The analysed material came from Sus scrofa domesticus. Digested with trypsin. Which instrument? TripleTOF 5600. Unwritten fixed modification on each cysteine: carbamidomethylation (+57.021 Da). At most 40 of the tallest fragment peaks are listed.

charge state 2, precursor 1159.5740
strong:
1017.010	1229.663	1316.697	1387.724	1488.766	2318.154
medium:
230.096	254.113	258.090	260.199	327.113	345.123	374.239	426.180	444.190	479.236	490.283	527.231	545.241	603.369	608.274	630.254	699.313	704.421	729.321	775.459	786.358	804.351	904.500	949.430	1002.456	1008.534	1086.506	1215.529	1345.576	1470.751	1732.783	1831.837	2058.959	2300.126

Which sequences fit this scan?
GEVPCSVTTASPLDEATLTELK (prob. 99%)

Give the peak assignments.
- y2, 260.20
- y4, 490.28
- y5, 603.37
- y6, 704.42
- y7, 775.46
- y8, 904.50
- y11, 1229.66
- y12, 1316.70
- y13, 1387.72
- y14, 1488.77
- y19++, 1017.01
- b6, 630.25
- b7, 729.32
- b10, 1002.46
- b20, 2058.96
- y14-H2O, 1470.75
- p, 2318.15
- internal PC-CO, 230.10
- internal PC, 258.09
- internal PCS-H2O, 327.11
- internal PCS, 345.12
- internal VPCS, 444.19
- internal PCSVT, 545.24

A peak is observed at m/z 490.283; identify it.
Peak m/z 490.283 -> y4: the last 4 residues (TELK), charge 1+.

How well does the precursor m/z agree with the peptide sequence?
Calculated m/z 1159.5752 implies an error of -1.1 ppm.

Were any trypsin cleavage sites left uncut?
Missed sites: 0.